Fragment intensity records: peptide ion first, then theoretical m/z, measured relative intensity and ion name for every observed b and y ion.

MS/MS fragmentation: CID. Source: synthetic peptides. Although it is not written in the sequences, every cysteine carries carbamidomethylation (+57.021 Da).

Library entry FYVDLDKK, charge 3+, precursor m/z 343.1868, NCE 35
[138.108,7] <y2^2>
[147.113,3] <y1>
[252.163,51] <y4^2>
[275.208,19] <y2>
[309.676,4] <y5^2>
[311.139,25] <b2>
[359.211,100] <y6^2>
[390.235,6] <y3>
[410.207,2] <b3>
[441.224,73] <b7^2>
[503.319,7] <y4>
[525.234,15] <b4>
[618.346,9] <y5>
[753.345,2] <b6>

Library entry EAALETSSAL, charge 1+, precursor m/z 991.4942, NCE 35
[385.208,4] <b4>
[478.251,7] <y5>
[514.251,9] <b5>
[607.293,9] <y6>
[615.298,12] <b6>
[702.330,15] <b7>
[720.377,7] <y7>
[789.362,27] <b8>
[791.415,5] <y8>
[860.400,100] <b9>

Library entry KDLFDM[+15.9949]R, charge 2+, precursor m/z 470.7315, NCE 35
[175.119,1] <y1>
[244.129,5] <b2>
[322.154,100] <y2>
[357.213,4] <b3>
[437.181,4] <y3>
[504.282,2] <b4>
[584.250,12] <y4>
[619.309,99] <b5>
[697.334,20] <y5>
[766.344,1] <b6>
[812.361,49] <y6>

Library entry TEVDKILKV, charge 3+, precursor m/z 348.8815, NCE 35
[231.098,21] <b2>
[236.678,7] <y4^2>
[246.181,1] <y2>
[300.726,7] <y5^2>
[330.166,5] <b3>
[358.239,4] <y6^2>
[359.265,6] <y3>
[407.773,100] <y7^2>
[445.193,2] <b4>
[464.279,2] <b8^2>
[472.349,24] <y4>
[573.288,2] <b5>

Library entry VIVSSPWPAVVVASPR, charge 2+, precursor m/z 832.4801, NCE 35
[272.172,1] <y2>
[312.228,3] <b3>
[359.204,4] <y3>
[399.260,2] <b4>
[430.241,3] <y4>
[486.292,7] <b5>
[529.309,8] <y5>
[589.838,9] <y11^2>
[628.378,11] <y6>
[633.354,7] <y12^2>
[676.870,4] <y13^2>
[726.404,15] <y14^2>
[727.446,3] <y7>
[769.424,5] <b7>
[895.536,23] <y9>
[937.514,1] <b9>
[1036.583,5] <b10>
[1081.615,5] <y10>
[1135.651,4] <b11>
[1178.668,100] <y11>
[1234.719,2] <b12>
[1265.700,8] <y12>
[1305.757,3] <b13>
[1352.732,11] <y13>
[1392.789,1] <b14>
[1451.801,2] <y14>

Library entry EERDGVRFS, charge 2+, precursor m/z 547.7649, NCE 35
[253.118,4] <y2>
[409.219,8] <y3>
[415.194,6] <b3>
[418.722,39] <y7^2>
[421.709,24] <b7^2>
[483.244,100] <y8^2>
[495.244,19] <b8^2>
[508.288,6] <y4>
[530.221,53] <b4>
[565.309,32] <y5>
[680.336,7] <y6>
[686.310,3] <b6>

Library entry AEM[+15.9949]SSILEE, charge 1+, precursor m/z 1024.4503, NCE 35
[348.122,6] <b3>
[435.154,3] <b4>
[503.271,3] <y4>
[522.186,3] <b5>
[590.303,5] <y5>
[635.271,34] <b6>
[677.335,8] <y6>
[748.355,56] <b7>
[824.371,8] <y7>
[877.397,100] <b8>
[953.413,2] <y8>

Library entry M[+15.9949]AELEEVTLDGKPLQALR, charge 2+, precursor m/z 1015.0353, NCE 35
[590.249,4] <b5>
[655.893,4] <y12^2>
[697.436,81] <y6>
[719.292,7] <b6>
[818.360,15] <b7>
[825.531,7] <y7>
[841.478,11] <y15^2>
[882.552,100] <y8>
[905.999,7] <y16^2>
[919.408,7] <b8>
[997.579,37] <y9>
[1032.492,4] <b9>
[1110.663,19] <y10>
[1147.519,19] <b10>
[1211.711,44] <y11>
[1310.779,15] <y12>
[1332.635,4] <b12>
[1439.822,11] <y13>
[1568.864,7] <y14>

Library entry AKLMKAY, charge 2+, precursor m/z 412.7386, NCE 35
[182.081,18] <y1>
[200.139,29] <b2>
[253.118,7] <y2>
[313.223,11] <b3>
[322.202,2] <b6^2>
[377.220,20] <y6^2>
[381.213,11] <y3>
[444.264,15] <b4>
[512.254,28] <y4>
[572.359,7] <b5>
[625.338,100] <y5>
[643.396,12] <b6>

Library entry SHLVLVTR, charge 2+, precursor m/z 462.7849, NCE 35
[175.119,7] <y1>
[225.098,75] <b2>
[244.663,5] <y4^2>
[276.167,6] <y2>
[294.197,2] <y5^2>
[325.205,2] <b6^2>
[338.182,53] <b3>
[375.235,14] <y3>
[375.729,3] <b7^2>
[419.269,21] <y7^2>
[437.251,20] <b4>
[488.319,32] <y4>
[550.335,10] <b5>
[587.388,72] <y5>
[649.403,3] <b6>
[700.472,100] <y6>
[750.451,2] <b7>

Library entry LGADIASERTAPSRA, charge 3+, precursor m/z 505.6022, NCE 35
[171.113,5] <b2>
[242.150,3] <b3>
[357.177,7] <b4>
[379.717,2] <y7^2>
[430.241,12] <y4>
[444.238,3] <y8^2>
[457.241,2] <b9^2>
[470.261,8] <b5>
[487.754,21] <y9^2>
[523.273,41] <y10^2>
[541.298,2] <b6>
[543.283,5] <b11^2>
[579.815,20] <y11^2>
[602.326,2] <y6>
[637.328,45] <y12^2>
[672.847,42] <y13^2>
[701.358,100] <y14^2>

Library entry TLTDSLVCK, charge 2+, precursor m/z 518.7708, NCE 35
[215.139,24] <b2>
[307.143,8] <y2>
[316.187,5] <b3>
[406.212,6] <y3>
[411.705,6] <y7^2>
[431.214,4] <b4>
[468.247,3] <y8^2>
[606.328,6] <y5>
[631.330,3] <b6>
[721.355,11] <y6>
[730.398,3] <b7>
[822.403,100] <y7>
[890.429,4] <b8>

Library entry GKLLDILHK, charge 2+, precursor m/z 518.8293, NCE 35
[186.124,17] <b2>
[284.172,5] <y2>
[299.208,9] <b3>
[397.256,6] <y3>
[412.292,19] <b4>
[426.271,4] <y7^2>
[445.777,5] <b8^2>
[490.319,4] <y8^2>
[510.340,100] <y4>
[527.319,10] <b5>
[625.367,23] <y5>
[640.403,5] <b6>
[738.451,32] <y6>
[753.487,8] <b7>
[851.535,55] <y7>
[890.546,19] <b8>